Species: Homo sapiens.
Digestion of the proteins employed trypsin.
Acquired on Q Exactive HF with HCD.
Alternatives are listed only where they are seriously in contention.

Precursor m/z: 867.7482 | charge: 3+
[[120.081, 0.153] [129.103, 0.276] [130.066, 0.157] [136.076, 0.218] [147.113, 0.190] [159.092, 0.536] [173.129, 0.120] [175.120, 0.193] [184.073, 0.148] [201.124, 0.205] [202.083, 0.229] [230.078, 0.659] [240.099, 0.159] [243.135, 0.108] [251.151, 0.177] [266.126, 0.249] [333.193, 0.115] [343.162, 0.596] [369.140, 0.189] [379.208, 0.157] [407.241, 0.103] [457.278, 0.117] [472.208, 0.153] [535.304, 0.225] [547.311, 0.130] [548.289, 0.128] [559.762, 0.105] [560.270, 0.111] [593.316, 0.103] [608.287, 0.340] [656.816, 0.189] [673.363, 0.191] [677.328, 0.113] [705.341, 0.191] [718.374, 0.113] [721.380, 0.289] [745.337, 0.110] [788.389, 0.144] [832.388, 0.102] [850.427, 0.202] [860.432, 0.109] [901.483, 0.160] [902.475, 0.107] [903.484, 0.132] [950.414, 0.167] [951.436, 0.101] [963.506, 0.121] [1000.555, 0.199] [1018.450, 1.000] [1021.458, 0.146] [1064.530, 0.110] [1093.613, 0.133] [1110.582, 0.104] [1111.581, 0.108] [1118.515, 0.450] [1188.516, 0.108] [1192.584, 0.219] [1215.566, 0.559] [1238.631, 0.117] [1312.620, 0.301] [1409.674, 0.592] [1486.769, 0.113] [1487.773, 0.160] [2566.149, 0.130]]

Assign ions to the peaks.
[(129.103, "y1-H2O"), (147.113, "y1"), (159.092, "immonium W"), (202.083, "a2"), (230.078, "b2"), (243.135, "internal IE"), (251.151, "internal LH"), (266.126, "internal HQ"), (333.193, "y2"), (343.162, "b3"), (379.208, "internal LHQ"), (407.241, "internal GVLH"), (472.208, "b4"), (548.289, "y5"), (559.762, "y11++"), (608.287, "y12++"), (656.816, "y13++"), (677.328, "y6"), (705.341, "y14++"), (950.414, "y9"), (1021.458, "y10"), (1064.530, "b9"), (1118.515, "y11"), (1192.584, "b10"), (1215.566, "y12"), (1312.620, "y13"), (1409.674, "y14")]

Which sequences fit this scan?
  NDIEWGVLHQPPPPAGSEEGSAWK | 98%

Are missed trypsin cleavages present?
No, none.

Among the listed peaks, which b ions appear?
b2, b3, b4, b9 and b10.

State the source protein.
Mid1-interacting protein 1 (MID1IP1, Q9NPA3), residues 99 to 122.

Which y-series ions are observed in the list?
y1, y2, y5, y6, y9, y10, y11, y12, y13 and y14.